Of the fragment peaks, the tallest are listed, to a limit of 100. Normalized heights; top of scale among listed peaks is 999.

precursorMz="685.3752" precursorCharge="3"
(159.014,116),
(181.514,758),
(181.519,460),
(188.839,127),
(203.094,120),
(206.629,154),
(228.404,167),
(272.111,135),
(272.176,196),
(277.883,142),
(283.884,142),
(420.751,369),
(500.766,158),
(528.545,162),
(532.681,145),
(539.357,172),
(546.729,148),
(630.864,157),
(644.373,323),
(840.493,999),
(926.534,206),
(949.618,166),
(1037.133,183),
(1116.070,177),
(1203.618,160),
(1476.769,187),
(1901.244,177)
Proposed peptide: WIVLEAITAGC[Carbamidomethyl]PVEVLQR
Est. probability: 0.60
Observed mass: 2053.104 Da
Peaks accounted for: a(2) 272.18 | y(7)^2 420.75 | y(8)^2 500.77 | y(5) 644.37 | y(7) 840.49 | b(8) 926.53

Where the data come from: Material from Chlamydomonas reinhardtii was analysed. The sample: strain: CC-4422 (dhc1b-3, mt+); genotype: dhc1b-3 temperature-sensitive dynein-2 heavy chain mutant; material: cilia; treatment: 34 °C for 10 hours, in situ DSSO cross-linking; medium: Tris-acetate-phosphate (TAP); extract: DSSO cross-linked peptides, size exclusion chromatography fraction; fraction: SEC C4. The protease used was trypsin. Which instrument? Orbitrap Eclipse.